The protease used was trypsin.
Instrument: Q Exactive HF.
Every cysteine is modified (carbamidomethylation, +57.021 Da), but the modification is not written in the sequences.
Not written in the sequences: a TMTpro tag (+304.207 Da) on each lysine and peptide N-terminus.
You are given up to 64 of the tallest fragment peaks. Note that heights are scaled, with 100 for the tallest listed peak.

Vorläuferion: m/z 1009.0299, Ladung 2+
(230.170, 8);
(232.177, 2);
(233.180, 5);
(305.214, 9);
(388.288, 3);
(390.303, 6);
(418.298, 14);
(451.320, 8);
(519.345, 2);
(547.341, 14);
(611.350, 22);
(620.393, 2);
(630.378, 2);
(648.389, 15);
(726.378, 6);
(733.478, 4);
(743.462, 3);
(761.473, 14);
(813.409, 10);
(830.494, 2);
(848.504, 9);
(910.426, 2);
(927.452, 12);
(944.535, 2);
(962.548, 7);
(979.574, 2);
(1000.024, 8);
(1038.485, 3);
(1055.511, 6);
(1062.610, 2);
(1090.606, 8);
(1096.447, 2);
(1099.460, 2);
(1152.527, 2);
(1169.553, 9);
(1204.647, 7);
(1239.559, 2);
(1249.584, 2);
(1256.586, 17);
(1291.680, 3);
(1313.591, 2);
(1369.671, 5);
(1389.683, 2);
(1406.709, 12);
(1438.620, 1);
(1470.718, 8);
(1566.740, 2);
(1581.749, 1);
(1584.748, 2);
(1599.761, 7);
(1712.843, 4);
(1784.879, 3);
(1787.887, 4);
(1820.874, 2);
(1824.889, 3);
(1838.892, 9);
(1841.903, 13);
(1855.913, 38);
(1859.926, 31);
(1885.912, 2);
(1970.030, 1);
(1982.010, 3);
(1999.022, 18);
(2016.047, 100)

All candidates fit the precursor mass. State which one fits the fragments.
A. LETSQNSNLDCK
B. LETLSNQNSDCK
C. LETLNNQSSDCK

B

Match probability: 0.99
Peak assignments: y2 611.350 | y8 1256.586 | b3 648.389 | b1 418.298 | b2 547.341 | b4 761.473 | y5 927.452 | b10 1406.709 | y4 813.409 | y7 1169.553 | b5 848.504 | tag ion 305.214 | y1 451.320 | b7 1090.606 | y10 1470.718 | parent-H2O²⁺ 1000.024 | y11 1599.761 | b6 962.548 | b8 1204.647 | y3 726.378 | y6 1055.511 | a1 390.303 | y9 1369.671 | a4 733.478 | b4-H2O 743.462 | b9 1291.680 | y6-NH3 1038.485 | b10-NH3 1389.683 | y8-NH3 1239.559 | b11 1566.740 | b3-H2O 630.378 | b6-H2O 944.535 | a2 519.345 | b5-H2O 830.494 | a7 1062.610 | a3 620.393 | y7-NH3 1152.527 | y5-NH3 910.426 | y11-H2O 1581.749